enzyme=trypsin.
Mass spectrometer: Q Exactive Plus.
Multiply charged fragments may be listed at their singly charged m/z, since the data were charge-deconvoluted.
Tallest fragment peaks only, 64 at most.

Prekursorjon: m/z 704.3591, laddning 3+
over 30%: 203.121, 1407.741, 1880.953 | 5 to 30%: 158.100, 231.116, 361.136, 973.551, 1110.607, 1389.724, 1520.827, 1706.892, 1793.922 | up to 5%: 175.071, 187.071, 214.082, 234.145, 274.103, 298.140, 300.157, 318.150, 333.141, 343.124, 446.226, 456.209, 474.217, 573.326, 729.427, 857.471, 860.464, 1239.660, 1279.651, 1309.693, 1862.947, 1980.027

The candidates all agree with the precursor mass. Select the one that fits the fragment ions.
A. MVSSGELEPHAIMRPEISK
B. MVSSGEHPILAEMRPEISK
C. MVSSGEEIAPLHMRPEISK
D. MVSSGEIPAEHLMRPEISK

D. Tally of matched b and y ions: 13 for A, 11 for B, 12 for C and 15 for D.

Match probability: 0.99
Marked peaks: y12 = 1407.741; a2 = 203.121; y17 = 1880.953; b2 = 231.116; int. SSGE = 361.136; y12-H2O = 1389.724; y15 = 1706.892; y9 = 1110.607; y8 = 973.551; y16 = 1793.922; y13 = 1520.827; y7 = 860.464; int. SGE = 274.103; int. GE = 187.071; b3 = 318.150; y17-H2O = 1862.947; y5 = 573.326; y10 = 1239.660; y6 = 729.427; y2 = 234.145; int. GEI = 300.157; int. SS = 175.071; int. PAE = 298.140; y18 = 1980.027